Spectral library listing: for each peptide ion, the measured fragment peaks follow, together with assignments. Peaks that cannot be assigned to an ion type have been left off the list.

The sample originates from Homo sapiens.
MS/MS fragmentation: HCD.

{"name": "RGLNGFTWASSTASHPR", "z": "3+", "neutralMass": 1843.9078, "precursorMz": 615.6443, "msms": [[1099.527, 9, "y10"], [1090.541, 3, "b10"], [1003.508, 22, "b9"], [975.515, 8, "a9"], [932.471, 32, "b8"], [913.447, 53, "y9"], [904.484, 13, "a8"], [895.447, 11, "y9-18"], [842.411, 100, "y8"], [824.391, 9, "y8-18"], [755.379, 45, "y7"], [746.394, 100, "b7"], [738.359, 3, "y7-17"], [728.386, 31, "b7-18"], [718.404, 17, "a7"], [668.349, 36, "y6"], [645.344, 33, "b6"], [617.348, 8, "a6"], [609.642, 2, "precursor-18(3+)"], [567.300, 43, "y5"], [550.271, 3, "y10(2+)"], [545.775, 7, "b10(2+)"], [502.261, 11, "b9(2+)"], [498.279, 19, "b5"], [496.262, 31, "y4"], [493.250, 7, "b9-18(2+)"], [466.742, 8, "b8(2+)"], [457.735, 20, "b8-18(2+)"], [457.227, 6, "y9(2+)"], [441.255, 3, "b4"], [421.711, 12, "y8(2+)"], [409.230, 10, "y3"], [378.194, 9, "y7(2+)"], [373.702, 12, "b7(2+)"], [364.696, 3, "b7-18(2+)"], [325.674, 3, "y6-18(2+)"], [288.133, 6, "int(TW)"], [284.154, 2, "y5(2+)"], [272.171, 32, "y2"], [260.139, 7, "int(TW-28)"], [255.145, 3, "y2-17"], [175.119, 8, "y1"], [159.092, 91, "imm. W"], [159.078, 4, "int(AS)"], [158.093, 3, "y1-17"], [120.081, 15, "imm. F"], [110.071, 8, "imm. H"]]}
Confidence in the match: very high, 99%

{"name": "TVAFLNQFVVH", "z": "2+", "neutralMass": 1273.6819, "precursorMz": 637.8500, "msms": [[1074.582, 25, "y9"], [856.468, 8, "y7"], [743.384, 22, "y6"], [501.280, 10, "y4"], [390.177, 7, "int(NQF)"], [272.160, 30, "b3"], [255.145, 11, "y2"], [219.113, 7, "int(AF)"], [201.123, 48, "b2"], [191.119, 5, "int(AF-28)"], [173.129, 100, "a2"], [156.077, 10, "y1"], [120.081, 18, "imm. F"]]}
Confidence in the match: very high, 99%